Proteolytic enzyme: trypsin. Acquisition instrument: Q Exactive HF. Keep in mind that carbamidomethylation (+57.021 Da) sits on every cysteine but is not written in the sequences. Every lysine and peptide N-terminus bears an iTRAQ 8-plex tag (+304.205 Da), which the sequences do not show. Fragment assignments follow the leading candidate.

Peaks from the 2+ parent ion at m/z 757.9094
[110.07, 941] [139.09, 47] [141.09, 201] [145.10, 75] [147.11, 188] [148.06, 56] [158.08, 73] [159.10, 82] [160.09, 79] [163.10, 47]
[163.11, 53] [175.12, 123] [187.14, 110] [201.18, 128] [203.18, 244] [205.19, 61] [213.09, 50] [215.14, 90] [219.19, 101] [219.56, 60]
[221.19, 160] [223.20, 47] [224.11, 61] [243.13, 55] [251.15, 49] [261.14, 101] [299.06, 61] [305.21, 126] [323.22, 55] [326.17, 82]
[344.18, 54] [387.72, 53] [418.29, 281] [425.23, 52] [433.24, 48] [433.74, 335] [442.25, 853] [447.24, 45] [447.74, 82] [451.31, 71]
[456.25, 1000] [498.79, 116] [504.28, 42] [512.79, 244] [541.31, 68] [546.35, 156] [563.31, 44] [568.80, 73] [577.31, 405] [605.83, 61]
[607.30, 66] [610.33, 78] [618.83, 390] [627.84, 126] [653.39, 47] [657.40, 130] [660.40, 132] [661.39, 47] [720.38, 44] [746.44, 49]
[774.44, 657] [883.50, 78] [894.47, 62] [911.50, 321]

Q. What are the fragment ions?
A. y1 +E = 148.06, y2 +L = 261.14, b1 +L = 418.29, b2 +Q = 546.35, b3 +N = 660.40, b4 +N = 774.44, b5 +H = 911.50, b5^2 = 456.25, b6^2 +I = 512.79, b7^2 +E = 577.31, b8^2 +T = 627.84, y2-H2O = 243.13, y3-H2O = 344.18, b5-NH3 = 894.47, b5-H2O^2 = 447.24, b5-NH3^2 = 447.74, b6-NH3^2 = 504.28, b7-NH3^2 = 568.80, b8-H2O^2 = 618.83, a4 = 746.44, a5 = 883.50, int TL-CO = 187.14, int TL = 215.14, int HI = 251.15, imm(H) = 110.07

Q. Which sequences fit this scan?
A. {"LQNNHIETLE": 0.99}

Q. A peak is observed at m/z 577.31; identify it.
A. m/z 577.31: b7^2, the first 7 residues (LQNNHIE), charge 2+.

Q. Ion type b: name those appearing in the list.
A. b1, b2, b3, b4, b5, b6, b7 and b8.